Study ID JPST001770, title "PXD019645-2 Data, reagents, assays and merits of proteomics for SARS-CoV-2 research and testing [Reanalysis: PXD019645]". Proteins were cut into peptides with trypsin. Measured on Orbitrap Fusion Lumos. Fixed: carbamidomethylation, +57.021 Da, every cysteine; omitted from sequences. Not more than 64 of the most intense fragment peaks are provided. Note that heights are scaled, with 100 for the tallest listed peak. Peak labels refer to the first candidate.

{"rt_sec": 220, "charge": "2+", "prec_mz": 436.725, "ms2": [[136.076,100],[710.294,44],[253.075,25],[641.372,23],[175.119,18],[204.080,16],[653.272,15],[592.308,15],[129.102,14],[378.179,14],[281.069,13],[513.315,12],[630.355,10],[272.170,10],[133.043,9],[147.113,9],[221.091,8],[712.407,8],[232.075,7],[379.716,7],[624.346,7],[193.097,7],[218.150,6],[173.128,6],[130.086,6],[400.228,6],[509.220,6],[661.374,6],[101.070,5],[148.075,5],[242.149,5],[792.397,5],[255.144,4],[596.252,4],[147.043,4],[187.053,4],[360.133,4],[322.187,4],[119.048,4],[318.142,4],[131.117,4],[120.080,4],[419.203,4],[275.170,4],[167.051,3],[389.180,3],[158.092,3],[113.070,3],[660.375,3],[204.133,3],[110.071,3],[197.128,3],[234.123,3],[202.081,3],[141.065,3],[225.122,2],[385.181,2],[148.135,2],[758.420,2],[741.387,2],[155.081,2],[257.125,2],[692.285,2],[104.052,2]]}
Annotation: 175.119 [y1], 272.170 [y2], 400.228 [y3], 513.315 [y4], 641.372 [y5], 712.407 [y6], 232.075 [b2], 360.133 [b3], 158.092 [y1-NH3], 255.144 [y2-NH3], 624.346 [y5-NH3], 133.043 [a1], 204.080 [a2], 101.070 [imm(Q)]
Possible peptides:
  CAQLQPR	firm
Calculated mass: 871.4334 Da
Intensity explained: 24%
Backbone bonds with an ion: 6 of 6